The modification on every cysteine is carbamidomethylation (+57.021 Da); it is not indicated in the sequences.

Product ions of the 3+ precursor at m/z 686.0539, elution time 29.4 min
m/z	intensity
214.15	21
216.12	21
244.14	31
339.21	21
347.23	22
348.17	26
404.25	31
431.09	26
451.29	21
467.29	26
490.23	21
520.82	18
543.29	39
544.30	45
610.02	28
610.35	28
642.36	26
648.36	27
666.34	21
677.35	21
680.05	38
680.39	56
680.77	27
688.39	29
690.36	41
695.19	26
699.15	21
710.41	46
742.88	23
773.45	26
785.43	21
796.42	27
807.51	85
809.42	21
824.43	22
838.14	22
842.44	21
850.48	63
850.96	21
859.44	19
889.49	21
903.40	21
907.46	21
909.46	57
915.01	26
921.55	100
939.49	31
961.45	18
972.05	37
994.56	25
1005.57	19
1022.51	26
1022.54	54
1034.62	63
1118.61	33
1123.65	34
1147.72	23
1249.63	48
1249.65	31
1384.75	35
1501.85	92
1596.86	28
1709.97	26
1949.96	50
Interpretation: LDKWQTHLINPHIILSK
Posterior probability: 99%
Molecular formula: C96H154N26O24
Calculated monoisotopic mass: 2055.1629 Da
Precursor error: -11.2 ppm
Intensity explained: 40%
Bonds covered: 10 of 16
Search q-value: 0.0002
Protein: Sigma-54 modulation protein (raiA, A0A378BW81)
Protein positions: 27-43
Protein's organism: Klebsiella pneumoniae
Observed mass: 2055.140 Da
Fragment assignments:
347.23  y3
404.25  y7++
543.29  b4
610.02  y15+++
648.36  y16+++
680.05  parent-H2O+++
680.39  parent-NH3+++
807.51  y7
850.48  y14++
909.46  b7
921.55  y8
972.05  y16++
1022.54  b8
1034.62  y9
1118.61  b9-NH3
1147.72  y10
1249.65  b10
1596.86  b13
1709.97  b14

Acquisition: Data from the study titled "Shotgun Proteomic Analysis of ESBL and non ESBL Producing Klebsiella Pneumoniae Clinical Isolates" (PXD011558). Organism(s): Klebsiella pneumoniae subsp. pneumoniae KP5-1. Proteolysis was carried out with trypsin. The measurements were made on TripleTOF 5600.